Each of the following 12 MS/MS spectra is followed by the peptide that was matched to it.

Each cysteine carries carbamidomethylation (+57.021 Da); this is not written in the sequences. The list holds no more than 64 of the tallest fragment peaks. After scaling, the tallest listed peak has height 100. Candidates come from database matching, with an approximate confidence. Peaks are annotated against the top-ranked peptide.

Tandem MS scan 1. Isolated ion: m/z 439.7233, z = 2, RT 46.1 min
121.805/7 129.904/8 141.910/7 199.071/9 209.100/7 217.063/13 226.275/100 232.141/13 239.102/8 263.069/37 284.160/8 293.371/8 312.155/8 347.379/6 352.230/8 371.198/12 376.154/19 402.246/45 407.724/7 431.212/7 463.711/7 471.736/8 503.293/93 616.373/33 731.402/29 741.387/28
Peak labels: 503.293 (y5); 402.246 (y4); 263.069 (b2); 616.373 (y6); 731.402 (y7); 376.154 (b3); 232.141 (y2); 199.071 (b2-64); 312.155 (b3-64); 431.212 (prec-17^2); 407.724 (prec-64^2)
Peptide matches:
* M[+15.9949]DLTGLGR: 0.99
Calculated mass: 877.4328 Da
Precursor error: -0.8 ppm
Matched intensity: 56%
Species: Chlamydomonas reinhardtii
Stretches of unproven order: G5-L6, G7-R8

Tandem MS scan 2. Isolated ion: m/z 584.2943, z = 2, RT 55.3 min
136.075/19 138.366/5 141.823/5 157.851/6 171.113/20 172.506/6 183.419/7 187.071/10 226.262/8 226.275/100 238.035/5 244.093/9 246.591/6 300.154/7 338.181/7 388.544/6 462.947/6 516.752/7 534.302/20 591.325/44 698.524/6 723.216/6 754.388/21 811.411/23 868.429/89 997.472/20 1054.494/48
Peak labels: 868.429 (y8); 1054.494 (y10); 591.325 (y5); 811.411 (y7); 754.388 (y6); 534.302 (y4); 171.113 (b2); 997.472 (y9); 136.075 (immonium Y); 187.071 (internal GE); 244.093 (internal GEG); 300.154 (b3); 338.181 (y2)
Peptide matches:
* LGEGGYGPVYR: 0.99
Calculated mass: 1166.5720 Da
Precursor error: +1.7 ppm
Matched intensity: 65%
Species: Chlamydomonas reinhardtii
Stretches of unproven order: P8-V9, Y10-R11

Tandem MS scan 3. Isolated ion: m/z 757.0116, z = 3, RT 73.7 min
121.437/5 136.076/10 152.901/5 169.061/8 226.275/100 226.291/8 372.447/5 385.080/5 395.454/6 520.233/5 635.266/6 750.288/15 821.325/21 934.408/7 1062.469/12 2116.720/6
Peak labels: 821.325 (y7); 750.288 (y6); 1062.469 (y10); 136.076 (immonium Y); 169.061 (b2-17); 934.408 (y8); 635.266 (y5); 520.233 (y4)
Peptide matches:
* GQSSVELTQNYGALADDEESR: 0.90
Calculated mass: 2268.0142 Da
Precursor error: -0.5 ppm
Matched intensity: 38%
Species: Chlamydomonas reinhardtii
Stretches of unproven order: G1-Y11, G12-A13, E18-R21

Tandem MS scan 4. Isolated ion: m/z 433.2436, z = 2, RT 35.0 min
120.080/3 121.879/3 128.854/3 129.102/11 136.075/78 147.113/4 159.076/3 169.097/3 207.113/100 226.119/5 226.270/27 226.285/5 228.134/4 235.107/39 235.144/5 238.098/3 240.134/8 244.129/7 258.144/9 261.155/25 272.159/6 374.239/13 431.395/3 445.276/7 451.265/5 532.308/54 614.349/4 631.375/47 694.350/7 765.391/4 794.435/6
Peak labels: 207.113 (a2); 136.075 (immonium Y); 532.308 (y5); 631.375 (y6); 235.107 (b2); 261.155 (y2); 374.239 (y3); 129.102 (y1-18); 258.144 (y5-17^2); 445.276 (y4); 244.129 (y2-17); 272.159 (internal SAL); 794.435 (y7); 228.134 (internal LN); 614.349 (y6-17); 147.113 (y1); 159.076 (internal SA)
Peptide matches:
* AYVSALNK: 0.99
Calculated mass: 864.4705 Da
Precursor error: +2.5 ppm
Matched intensity: 83%
Species: Chlamydomonas reinhardtii
Stretches of unproven order: none

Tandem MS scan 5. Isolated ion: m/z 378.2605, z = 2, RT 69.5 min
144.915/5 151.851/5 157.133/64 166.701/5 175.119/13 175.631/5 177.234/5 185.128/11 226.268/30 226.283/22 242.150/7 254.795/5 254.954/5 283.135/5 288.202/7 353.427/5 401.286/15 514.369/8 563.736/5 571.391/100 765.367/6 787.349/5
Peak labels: 571.391 (y5); 157.133 (a2); 401.286 (y3); 175.119 (y1); 185.128 (b2); 514.369 (y4); 242.150 (b3); 288.202 (y2)
Peptide matches:
* ALGLILR: 0.98
Calculated mass: 754.5065 Da
Precursor error: -0.1 ppm
Matched intensity: 66%
Stretches of unproven order: A1-L2

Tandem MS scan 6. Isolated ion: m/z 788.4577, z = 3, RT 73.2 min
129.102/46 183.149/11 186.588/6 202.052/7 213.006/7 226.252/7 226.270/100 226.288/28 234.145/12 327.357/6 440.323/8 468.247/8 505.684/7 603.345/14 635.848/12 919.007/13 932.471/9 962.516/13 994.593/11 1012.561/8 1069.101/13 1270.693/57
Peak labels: 1270.693 (y12); 129.102 (y1-18); 603.345 (y6); 962.516 (y19^2); 919.007 (y18^2); 635.848 (y12^2); 234.145 (y2); 994.593 (b10); 932.471 (y9); 468.247 (internal PEVAA); 440.323 (b4)
Peptide matches:
* KVLVSPEVAAVPLKDVDGQLASK: 0.90
Calculated mass: 2362.3472 Da
Precursor error: +1.7 ppm
Matched intensity: 50%
Stretches of unproven order: K1-V4, P6-A10, P12-K14, D15-D17, G18-A21, S22-K23

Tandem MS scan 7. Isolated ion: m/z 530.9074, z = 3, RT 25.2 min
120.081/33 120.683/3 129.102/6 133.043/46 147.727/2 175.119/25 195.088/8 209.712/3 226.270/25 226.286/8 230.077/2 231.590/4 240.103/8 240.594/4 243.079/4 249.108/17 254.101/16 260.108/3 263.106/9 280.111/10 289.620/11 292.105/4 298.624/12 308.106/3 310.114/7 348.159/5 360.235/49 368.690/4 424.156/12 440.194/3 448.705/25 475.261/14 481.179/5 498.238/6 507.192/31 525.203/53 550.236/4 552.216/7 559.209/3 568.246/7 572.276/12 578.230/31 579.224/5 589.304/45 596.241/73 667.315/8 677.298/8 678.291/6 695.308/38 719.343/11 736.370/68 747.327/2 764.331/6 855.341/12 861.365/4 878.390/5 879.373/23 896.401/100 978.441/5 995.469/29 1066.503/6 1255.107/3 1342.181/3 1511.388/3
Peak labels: 896.401 (y7); 596.241 (b6); 736.370 (y6); 525.203 (b5); 360.235 (y3); 133.043 (immonium C(cam)); 589.304 (y5); 695.308 (b7); 120.081 (immonium F); 578.230 (b6-18); 507.192 (b5-18); 995.469 (y8); 175.119 (y1); 448.705 (y7^2); 879.373 (y7-17); 254.101 (b5-18^2); 475.261 (y4); 424.156 (b4); 572.276 (y5-17); 855.341 (b8); 298.624 (b6^2); 289.620 (b6-18^2); 719.343 (y6-17); 280.111 (internal CF-28); 263.106 (b5^2); 677.298 (b7-18); 667.315 (a7); 195.088 (b2); 568.246 (a6); 310.114 (b3); 498.238 (y8^2); 1066.503 (y9); 878.390 (y7-18); 348.159 (b7^2); 978.441 (y8-17); 368.690 (y6^2); 292.105 (b3-18); 308.106 (internal CF); 260.108 (internal VC); 440.194 (y7-17^2); 230.077 (internal DN)
Peptide matches:
* HGDNTAVCFNDGKR: 0.99
Calculated mass: 1589.7005 Da
Precursor error: -0.1 ppm
Matched intensity: 87%
Species: Chlamydomonas reinhardtii
Stretches of unproven order: H1-G2, G12-K13

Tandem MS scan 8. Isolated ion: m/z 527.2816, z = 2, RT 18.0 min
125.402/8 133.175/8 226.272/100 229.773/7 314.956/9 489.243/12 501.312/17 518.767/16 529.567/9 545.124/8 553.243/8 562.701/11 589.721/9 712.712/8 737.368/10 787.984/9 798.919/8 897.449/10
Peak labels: 501.312 (y5); 518.767 (prec-17^2); 737.368 (b7); 897.449 (y9); 553.243 (b5)
Peptide matches:
* RHSGDLAAAR: 0.90
Calculated mass: 1052.5475 Da
Precursor error: +1.1 ppm
Matched intensity: 23%
Species: Chlamydomonas reinhardtii
Stretches of unproven order: H2-D5, L6-A7, A8-R10

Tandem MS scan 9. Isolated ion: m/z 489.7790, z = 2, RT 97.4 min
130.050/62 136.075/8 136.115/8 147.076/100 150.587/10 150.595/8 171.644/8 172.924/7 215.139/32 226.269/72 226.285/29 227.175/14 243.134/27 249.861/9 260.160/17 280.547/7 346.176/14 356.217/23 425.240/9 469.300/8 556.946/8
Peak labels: 147.076 (y1); 130.050 (y1-17); 215.139 (a2); 243.134 (b2); 356.217 (b3); 260.160 (y2); 227.175 (internal II); 469.300 (b4); 136.075 (immonium Y)
Peptide matches:
* EIIIYSLQ: 0.98
Calculated mass: 977.5433 Da
Precursor error: +0.1 ppm
Matched intensity: 61%
Species: Chlamydomonas reinhardtii
Stretches of unproven order: E1-I2, Y5-S6

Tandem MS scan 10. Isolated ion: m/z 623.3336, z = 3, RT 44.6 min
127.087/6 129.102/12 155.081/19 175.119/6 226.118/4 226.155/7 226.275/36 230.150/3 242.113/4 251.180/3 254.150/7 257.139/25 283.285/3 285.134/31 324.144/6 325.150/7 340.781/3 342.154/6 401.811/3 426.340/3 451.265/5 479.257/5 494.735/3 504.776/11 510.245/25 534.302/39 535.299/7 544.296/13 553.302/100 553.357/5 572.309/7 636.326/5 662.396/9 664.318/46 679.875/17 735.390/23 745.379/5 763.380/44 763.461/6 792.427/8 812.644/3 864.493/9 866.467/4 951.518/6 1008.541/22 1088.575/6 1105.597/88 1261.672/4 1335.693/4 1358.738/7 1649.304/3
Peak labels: 553.302 (y10^2); 1105.597 (y10); 664.318 (b7); 763.380 (b8); 534.302 (y4); 285.134 (b2); 257.139 (a2); 510.245 (b5); 735.390 (a8); 1008.541 (y9); 155.081 (internal GP); 679.875 (y13^2); 544.296 (y10-18^2); 504.776 (y9^2); 662.396 (y5); 864.493 (y7); 792.427 (y16^2); 254.150 (internal PGV); 226.155 (internal KP); 1358.738 (y13); 1088.575 (y10-17); 324.144 (b3-18); 342.154 (b3); 127.087 (internal GP-28); 951.518 (y8); 175.119 (y1); 636.326 (a7); 745.379 (b8-18); 1261.672 (y12); 242.113 (internal PGS); 226.118 (internal GPA); 230.150 (internal TK)
Peptide matches:
* HFGPAPGVPGSTTKPYVR: 0.99
Calculated mass: 1866.9741 Da
Precursor error: +2.6 ppm
Matched intensity: 83%
Species: Chlamydomonas reinhardtii
Stretches of unproven order: H1-F2, P4-A5, P15-V17

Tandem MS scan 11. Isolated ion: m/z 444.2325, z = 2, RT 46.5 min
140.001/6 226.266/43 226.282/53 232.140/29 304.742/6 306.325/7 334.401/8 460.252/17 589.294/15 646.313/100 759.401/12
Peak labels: 646.313 (y6); 232.140 (y2); 460.252 (y4); 589.294 (y5); 759.401 (y7)
Peptide matches:
* GALGELDGR: 0.99
Calculated mass: 886.4508 Da
Precursor error: -0.4 ppm
Matched intensity: 58%
Species: Chlamydomonas reinhardtii
Stretches of unproven order: G1-A2, L6-D7, G8-R9

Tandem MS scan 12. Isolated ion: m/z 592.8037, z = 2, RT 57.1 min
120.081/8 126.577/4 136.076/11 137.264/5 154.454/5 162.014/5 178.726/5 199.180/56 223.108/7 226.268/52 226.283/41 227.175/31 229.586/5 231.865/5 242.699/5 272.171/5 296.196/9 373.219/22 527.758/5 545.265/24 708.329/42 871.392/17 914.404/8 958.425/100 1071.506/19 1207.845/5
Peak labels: 958.425 (y8); 199.180 (a2); 708.329 (y6); 227.175 (b2); 545.265 (y5); 373.219 (y3); 1071.506 (y9); 871.392 (y7); 136.076 (immonium Y); 296.196 (b3-18); 272.171 (y2)
Peptide matches:
* ILSYYGDTPR: 0.99
Calculated mass: 1183.5873 Da
Precursor error: +4.6 ppm
Matched intensity: 67%
Stretches of unproven order: G6-D7, P9-R10

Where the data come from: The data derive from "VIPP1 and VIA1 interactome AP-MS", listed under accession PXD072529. Species in the dataset: Synechocystis sp. PCC 6803 and Chlamydomonas reinhardtii. The study identifies interaction partners of the chloroplast protein VIA1 and the thylakoid remodelling factor VIPP1, using FLAG and anti-VIPP1 co-immunoprecipitation with mass spectrometry in Chlamydomonas reinhardtii under standard and high light, in wild type and via1 backgrounds, with bead-only or untagged controls. A FLAG IP of a tagged VIA1 ortholog in Synechocystis sp. PCC 6803 tests conservation. Digitonin lysis, anti-VIPP1 (Protein A Dynabeads) or anti-FLAG M2 immunoprecipitation, SDS-PAGE, in-gel reduction, alkylation and trypsin digestion; nano-LC C18 with Orbitrap Exploris 480 FAIMS DDA or Orbitrap Astral DIA. The sample: extract: co-immunoprecipitation eluate, in-gel trypsin digest. Proteins were digested with trypsin. Spectra were acquired by HCD fragmentation.